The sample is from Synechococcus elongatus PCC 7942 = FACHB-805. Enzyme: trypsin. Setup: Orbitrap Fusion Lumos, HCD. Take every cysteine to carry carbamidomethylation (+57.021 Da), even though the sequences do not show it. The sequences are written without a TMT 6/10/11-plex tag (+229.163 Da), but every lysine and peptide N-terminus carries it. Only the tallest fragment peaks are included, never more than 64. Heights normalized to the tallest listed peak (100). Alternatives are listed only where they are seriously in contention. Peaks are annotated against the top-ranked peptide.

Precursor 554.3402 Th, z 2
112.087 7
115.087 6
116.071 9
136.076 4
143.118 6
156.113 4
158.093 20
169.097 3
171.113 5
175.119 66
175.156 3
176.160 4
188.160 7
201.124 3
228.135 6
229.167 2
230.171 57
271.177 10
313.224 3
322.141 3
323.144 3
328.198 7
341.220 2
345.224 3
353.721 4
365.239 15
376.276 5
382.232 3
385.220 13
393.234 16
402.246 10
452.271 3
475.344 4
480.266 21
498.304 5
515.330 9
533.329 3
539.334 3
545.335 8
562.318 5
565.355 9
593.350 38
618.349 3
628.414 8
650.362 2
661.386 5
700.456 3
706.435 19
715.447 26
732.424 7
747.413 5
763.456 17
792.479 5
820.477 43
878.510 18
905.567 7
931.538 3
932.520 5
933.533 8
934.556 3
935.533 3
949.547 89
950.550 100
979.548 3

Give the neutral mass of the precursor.
1106.666 Da, obtained as 2 × (m/z − 1.00728).

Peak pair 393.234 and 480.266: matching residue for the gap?
A gap of 87.032 fits serine (S), residue mass 87.032.

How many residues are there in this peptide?
8 residues long.

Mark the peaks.
  175.12 y1
  230.17 intact tag
  820.48 b6
  593.35 b3
  715.45 y7
  480.27 b2
  158.09 y1-17
  706.44 b4
  763.46 b5
  393.23 b1
  365.24 a1
  385.22 y4-17
  271.18 y2-17
  402.25 y4
  565.36 a3
  515.33 y5
  628.41 y6
  545.34 precursor-18^2+
  328.20 y3-17
  112.09 immonium R-17
  143.12 internal LG-28
  228.14 internal LGG
  171.11 internal LG
  498.30 y5-17
  792.48 a6
  136.08 immonium Y
  452.27 a2
  201.12 internal SL
  345.22 y3
  341.22 internal LLGG

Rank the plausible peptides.
YSLLGGLR (0.99)

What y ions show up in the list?
y1, y3, y4, y5, y6 and y7.